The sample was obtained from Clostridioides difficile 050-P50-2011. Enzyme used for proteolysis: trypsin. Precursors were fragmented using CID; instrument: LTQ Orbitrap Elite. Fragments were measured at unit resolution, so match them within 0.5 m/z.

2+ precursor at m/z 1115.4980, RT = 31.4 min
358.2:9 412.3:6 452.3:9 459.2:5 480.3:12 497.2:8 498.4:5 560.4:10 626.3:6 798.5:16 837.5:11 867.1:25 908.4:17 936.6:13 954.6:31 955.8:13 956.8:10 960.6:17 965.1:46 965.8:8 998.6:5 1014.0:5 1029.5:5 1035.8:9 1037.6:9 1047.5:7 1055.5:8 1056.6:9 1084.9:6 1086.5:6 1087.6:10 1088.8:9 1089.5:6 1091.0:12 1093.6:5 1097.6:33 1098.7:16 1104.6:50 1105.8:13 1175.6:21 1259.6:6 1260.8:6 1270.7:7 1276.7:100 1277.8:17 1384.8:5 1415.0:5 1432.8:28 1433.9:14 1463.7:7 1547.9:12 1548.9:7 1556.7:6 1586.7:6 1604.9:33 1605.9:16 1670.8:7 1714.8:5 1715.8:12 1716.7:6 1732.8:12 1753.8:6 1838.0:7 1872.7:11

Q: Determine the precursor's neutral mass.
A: Neutral mass: 2228.981 Da; formula: (m/z − 1.00728) × 2.

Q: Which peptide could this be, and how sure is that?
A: EGDPVQGDGVTAGSNNGDTTPNK (confidence 99%)

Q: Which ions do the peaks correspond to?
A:
1276.7 y13
1104.6 y11
965.1 y20^2
1604.9 y17
954.6 b10
1432.8 y15
867.1 y18^2
1175.6 y12
1277.8 y13 iso1
960.6 y9
1605.9 y17 iso1
798.5 b8
1433.9 y15 iso1
936.6 b10-H2O
1715.8 y18-NH3
480.3 b5-H2O
1547.9 y16
1732.8 y18
1872.7 b20
837.5 b9-H2O
560.4 y5
1087.6 y11-NH3
1037.6 b11-H2O
358.2 y3
1055.5 b11
1270.7 b14
1047.5 y10
1548.9 y16 iso1
1670.8 b18
1259.6 y13-NH3
626.3 b6
1586.7 y17-H2O
1260.8 y13-NH3 iso1
1753.8 b19-H2O
1716.7 y18-NH3 iso1
1086.5 y11-H2O
1029.5 y10-H2O
459.2 y4
1384.8 b15
1714.8 y18-H2O

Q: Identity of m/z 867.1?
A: That's y18^2 at m/z 867.1, in other words the last 18 residues (QGDGVTAGSNNGDTTPNK), charge 2+.

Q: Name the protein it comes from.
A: Efflux RND transporter periplasmic adaptor subunit (KRQ00_002861, A0A9P3TYS7), residues 377 to 399 (other genes whose proteins hold it: 1).

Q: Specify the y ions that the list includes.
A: y3, y4, y5, y9, y10, y11, y12, y13, y15, y16, y17, y18 and y20.